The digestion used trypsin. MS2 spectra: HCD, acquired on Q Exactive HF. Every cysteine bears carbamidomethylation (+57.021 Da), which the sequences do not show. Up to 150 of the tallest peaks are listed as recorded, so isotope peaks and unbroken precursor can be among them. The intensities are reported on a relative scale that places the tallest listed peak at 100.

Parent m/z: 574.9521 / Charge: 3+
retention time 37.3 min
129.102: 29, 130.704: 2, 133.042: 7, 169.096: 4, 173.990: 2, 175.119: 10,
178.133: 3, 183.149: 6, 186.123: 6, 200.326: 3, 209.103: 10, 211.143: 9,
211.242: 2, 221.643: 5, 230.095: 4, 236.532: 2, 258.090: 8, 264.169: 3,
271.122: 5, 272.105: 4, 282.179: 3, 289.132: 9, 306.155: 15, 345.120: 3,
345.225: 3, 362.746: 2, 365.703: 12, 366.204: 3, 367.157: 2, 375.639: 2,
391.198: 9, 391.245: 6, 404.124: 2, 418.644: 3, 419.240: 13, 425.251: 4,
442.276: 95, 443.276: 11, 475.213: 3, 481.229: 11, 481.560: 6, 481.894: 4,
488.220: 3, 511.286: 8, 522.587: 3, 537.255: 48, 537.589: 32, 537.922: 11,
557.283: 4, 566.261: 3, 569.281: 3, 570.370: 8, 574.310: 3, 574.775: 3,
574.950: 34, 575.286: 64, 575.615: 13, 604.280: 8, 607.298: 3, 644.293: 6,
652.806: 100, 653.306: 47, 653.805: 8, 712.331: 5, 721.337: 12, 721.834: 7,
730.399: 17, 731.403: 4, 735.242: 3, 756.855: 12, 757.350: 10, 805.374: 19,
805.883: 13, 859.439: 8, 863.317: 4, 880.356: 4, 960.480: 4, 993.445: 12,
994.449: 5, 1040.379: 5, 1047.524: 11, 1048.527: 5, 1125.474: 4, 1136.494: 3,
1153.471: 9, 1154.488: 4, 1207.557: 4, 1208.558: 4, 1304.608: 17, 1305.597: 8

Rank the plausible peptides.
LPAHPCSTECKPAVR (prob. 99%)

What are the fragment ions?
652.806 is y11^2 | 442.276 is y4 | 575.286 is prec^3 isotope | 537.255 is y14^3 | 653.306 is y11^2 isotope | 574.950 is prec^3 | 537.589 is y14^3 isotope | 805.374 is y14^2 | 1304.608 is y11 | 730.399 is y6 | 306.155 is internal PAH | 419.240 is b4 | 805.883 is y14^2 isotope | 575.615 is prec^3 2nd isotope | 993.445 is b9 | 721.337 is y12^2 | 365.703 is y6^2 | 756.855 is y13^2 | 443.276 is y4 isotope | 481.229 is y12^3 | 1047.524 is y9 | 537.922 is y14^3 2nd isotope | 757.350 is y13^2 isotope | 209.103 is internal AH | 175.119 is y1 | 211.143 is b2 | 1153.471 is b10 | 289.132 is internal CK | 570.370 is y5 | 258.090 is internal PC | 604.280 is y10^2 | 653.805 is y11^2 2nd isotope | 859.439 is y7 | 133.042 is imm(C(cam)) | 721.834 is y12^2 isotope | 644.293 is y11-NH3^2 | 481.560 is y12^3 isotope | 391.245 is a4 | 183.149 is a2 | 221.643 is y4^2 | 994.449 is b9 isotope | 712.331 is y12-H2O^2 | 1048.527 is y9 isotope | 425.251 is y4-NH3 | 960.480 is y8 | 1207.557 is y10 | 230.095 is internal PC-CO | 1125.474 is a10 | 731.403 is y6 isotope | 1208.558 is y10 isotope | 169.096 is internal PA | 481.894 is y12^3 2nd isotope | 366.204 is y6^2 isotope | 735.242 is internal PCSTEC | 282.179 is b3 | 264.169 is b3-H2O | 488.220 is b9-H2O^2 | 345.225 is y3 | 569.281 is prec-NH3^3 | 345.120 is internal PCS